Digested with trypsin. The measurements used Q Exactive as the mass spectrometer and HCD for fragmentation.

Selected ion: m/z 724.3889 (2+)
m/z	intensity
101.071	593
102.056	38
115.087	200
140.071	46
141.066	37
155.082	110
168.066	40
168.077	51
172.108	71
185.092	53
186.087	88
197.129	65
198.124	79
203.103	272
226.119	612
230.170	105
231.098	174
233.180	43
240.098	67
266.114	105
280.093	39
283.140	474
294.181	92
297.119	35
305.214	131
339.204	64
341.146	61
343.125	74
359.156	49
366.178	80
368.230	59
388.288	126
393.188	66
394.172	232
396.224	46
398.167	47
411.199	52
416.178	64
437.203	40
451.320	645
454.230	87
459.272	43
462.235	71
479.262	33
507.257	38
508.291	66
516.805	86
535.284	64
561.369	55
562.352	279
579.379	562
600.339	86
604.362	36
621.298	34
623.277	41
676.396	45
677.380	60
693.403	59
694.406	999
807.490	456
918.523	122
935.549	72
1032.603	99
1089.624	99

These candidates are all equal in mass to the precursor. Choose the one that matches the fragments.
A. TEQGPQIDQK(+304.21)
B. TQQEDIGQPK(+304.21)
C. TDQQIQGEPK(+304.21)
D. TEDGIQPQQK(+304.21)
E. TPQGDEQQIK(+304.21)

A, i.e. TEQGPQIDQK(+304.21). Tally of matched b and y ions: 11 for A, 1 for B, 1 for C, 3 for D and 1 for E.

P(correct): 99%
Fragment matches: immonium Q (101.071); immonium E (102.056); int. GP (155.082); int. QG (186.087); int. PQ-CO (198.124); a2 (203.103); int. PQ (226.119); b2 (231.098); int. QGP (283.140); cleaved tag (305.214); int. PQI (339.204); b3-H2O (341.146); b3 (359.156); int. GPQI (396.224); b4-H2O (398.167); int. QGPQ (411.199); b4 (416.178); y1 (451.320); int. PQID (454.230); y5-H2O(2+) (459.272); y6-NH3(2+) (508.291); y6(2+) (516.805); y2-H2O (561.369); y2-NH3 (562.352); y2 (579.379); y8-H2O(2+) (600.339); b6-H2O (623.277); y3-H2O (676.396); y3-NH3 (677.380); y3 (694.406); y4 (807.490); y5-NH3 (918.523); y5 (935.549); y6 (1032.603); y7 (1089.624)